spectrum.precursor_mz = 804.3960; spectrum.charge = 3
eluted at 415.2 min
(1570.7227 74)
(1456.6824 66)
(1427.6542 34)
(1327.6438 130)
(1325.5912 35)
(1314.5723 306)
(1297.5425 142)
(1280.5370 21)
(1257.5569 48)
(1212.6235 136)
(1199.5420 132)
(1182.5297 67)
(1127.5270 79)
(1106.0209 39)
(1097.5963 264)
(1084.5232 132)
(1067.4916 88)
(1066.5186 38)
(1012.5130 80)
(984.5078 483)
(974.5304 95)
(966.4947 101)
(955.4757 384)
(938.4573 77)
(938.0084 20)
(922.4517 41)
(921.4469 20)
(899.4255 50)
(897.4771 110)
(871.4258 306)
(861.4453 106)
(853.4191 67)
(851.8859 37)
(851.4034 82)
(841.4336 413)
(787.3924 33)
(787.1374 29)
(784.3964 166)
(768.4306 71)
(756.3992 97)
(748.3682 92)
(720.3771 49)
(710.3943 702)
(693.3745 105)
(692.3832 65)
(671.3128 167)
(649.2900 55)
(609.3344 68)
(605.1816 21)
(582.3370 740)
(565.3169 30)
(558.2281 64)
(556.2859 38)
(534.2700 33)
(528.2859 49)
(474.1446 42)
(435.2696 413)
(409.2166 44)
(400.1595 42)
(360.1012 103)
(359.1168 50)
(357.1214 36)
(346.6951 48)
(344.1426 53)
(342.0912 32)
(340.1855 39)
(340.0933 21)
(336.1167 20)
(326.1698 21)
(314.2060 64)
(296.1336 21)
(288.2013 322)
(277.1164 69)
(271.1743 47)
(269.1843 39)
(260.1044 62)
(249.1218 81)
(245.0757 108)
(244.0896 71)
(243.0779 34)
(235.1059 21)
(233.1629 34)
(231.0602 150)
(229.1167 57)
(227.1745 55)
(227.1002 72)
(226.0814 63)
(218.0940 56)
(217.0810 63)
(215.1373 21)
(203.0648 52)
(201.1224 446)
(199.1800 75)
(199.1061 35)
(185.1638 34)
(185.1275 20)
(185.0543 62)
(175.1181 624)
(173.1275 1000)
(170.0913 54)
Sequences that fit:
- SILGTHFDLIDDENMQFFIR [confident]
Mods: none
Chemical formula: C109H163N27O33S
Share of listed intensity explained: 77%
Cleavages seen: 16 of 19
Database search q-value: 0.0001
Interpreted peaks:
ion	m/z
y1	175.1181
y2	288.2013
y3	435.2696
y4	582.3370
y5	710.3943
y6	841.4336
y7	955.4757
y8	1084.5232
y9	1199.5420
y10	1314.5723
y11	1427.6542
y18++	1106.0209
b2	201.1224
b3	314.2060
b6	609.3344
b7	756.3992
b8	871.4258
b9	984.5078
b10	1097.5963
b11	1212.6235
b12	1327.6438
b13	1456.6824
b14	1570.7227
y2-NH3	271.1743
y5-NH3	693.3745
y7-NH3	938.4573
y8-NH3	1067.4916
y10-NH3	1297.5425
b8-H2O	853.4191
b9-H2O	966.4947
a2	173.1275
int(IL-CO)	199.1800
int(DD-CO)	203.0648
int(DE-CO)	217.0810
int(EN-H2O)	226.0814
int(IL)	227.1745
int(DL)	229.1167
int(DD)	231.0602
int(EN)	244.0896
int(DE)	245.0757
int(MQ)	260.1044
int(GTH)	296.1336
int(DDE-H2O)	342.0912
int(IDD)	344.1426
int(DEN)	359.1168
int(DDE)	360.1012
int(HFD)	400.1595
int(LGTH)	409.2166
int(DDEN)	474.1446

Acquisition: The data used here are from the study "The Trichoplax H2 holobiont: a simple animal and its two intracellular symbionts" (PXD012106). The sample material stems from Trichoplax sp. H2. Recorded for this sample: material: whole animals. The digestion used trypsin. Instrument: Q Exactive, HCD.